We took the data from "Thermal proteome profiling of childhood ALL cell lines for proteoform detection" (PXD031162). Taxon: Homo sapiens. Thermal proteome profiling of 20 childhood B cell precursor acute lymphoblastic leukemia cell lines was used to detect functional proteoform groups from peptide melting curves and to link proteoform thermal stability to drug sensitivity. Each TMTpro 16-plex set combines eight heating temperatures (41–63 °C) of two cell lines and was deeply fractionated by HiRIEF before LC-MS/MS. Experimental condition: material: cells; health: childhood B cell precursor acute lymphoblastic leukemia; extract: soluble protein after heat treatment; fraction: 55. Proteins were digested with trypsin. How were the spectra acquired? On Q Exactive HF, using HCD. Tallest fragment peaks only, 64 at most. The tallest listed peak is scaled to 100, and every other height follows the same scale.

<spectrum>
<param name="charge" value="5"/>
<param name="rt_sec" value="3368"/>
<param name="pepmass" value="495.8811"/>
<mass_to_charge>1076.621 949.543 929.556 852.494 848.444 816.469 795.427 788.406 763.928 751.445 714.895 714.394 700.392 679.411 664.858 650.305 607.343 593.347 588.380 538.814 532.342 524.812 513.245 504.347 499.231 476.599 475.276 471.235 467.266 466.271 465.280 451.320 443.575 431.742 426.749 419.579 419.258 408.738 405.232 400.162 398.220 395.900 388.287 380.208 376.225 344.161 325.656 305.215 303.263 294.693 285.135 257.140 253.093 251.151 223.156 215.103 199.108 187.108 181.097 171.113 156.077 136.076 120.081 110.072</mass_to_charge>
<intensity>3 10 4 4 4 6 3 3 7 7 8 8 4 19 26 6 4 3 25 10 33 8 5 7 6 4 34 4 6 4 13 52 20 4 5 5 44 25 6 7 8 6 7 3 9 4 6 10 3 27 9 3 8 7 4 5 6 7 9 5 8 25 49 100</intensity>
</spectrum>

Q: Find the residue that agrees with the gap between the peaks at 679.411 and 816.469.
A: The spacing comes out at 137.058. That corresponds to histidine (H), residue mass 137.059.

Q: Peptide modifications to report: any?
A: Yep: a TMTpro tag on the N-terminus and a TMTpro tag on K15.

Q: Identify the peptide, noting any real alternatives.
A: (tmtpro)-NIFHLFHDVVPTYHK(tmtpro) [0.99]

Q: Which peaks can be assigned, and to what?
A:
110.072 → imm(H)
120.081 → imm(F)
136.076 → imm(Y)
171.113 → internal PT-CO
181.097 → internal PT-H2O
187.108 → internal DV-CO
199.108 → internal PT
215.103 → internal DV
251.151 → y(3)(3+)
253.093 → internal HD
257.140 → internal FH-CO
285.135 → internal FH
294.693 → y(2)(2+)
305.215 → whole tag
376.225 → y(3)(2+)
398.220 → internal IFH
400.162 → internal FHD
405.232 → b(7)(3+)
408.738 → b(4)(2+)
419.258 → b(1)
426.749 → y(4)(2+)
443.575 → b(8)(3+)
451.320 → y(1)
465.280 → b(5)(2+)
466.271 → y(5)-H2O(2+)
467.266 → y(9)(3+)
475.276 → y(5)(2+)
476.599 → b(9)(3+)
499.231 → internal FHDV
504.347 → a(2)
513.245 → internal LFHD
524.812 → y(6)(2+)
532.342 → b(2)
538.814 → b(6)(2+)
588.380 → y(2)
607.343 → b(7)(2+)
664.858 → b(8)(2+)
679.411 → b(3)
700.392 → y(9)(2+)
714.394 → b(9)(2+)
714.895 → b(9)(2+) 13C
751.445 → y(3)
763.928 → b(10)(2+)
816.469 → b(4)
852.494 → y(4)
929.556 → b(5)
949.543 → y(5)
1076.621 → b(6)

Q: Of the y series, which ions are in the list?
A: y1, y2, y3, y4, y5, y6 and y9.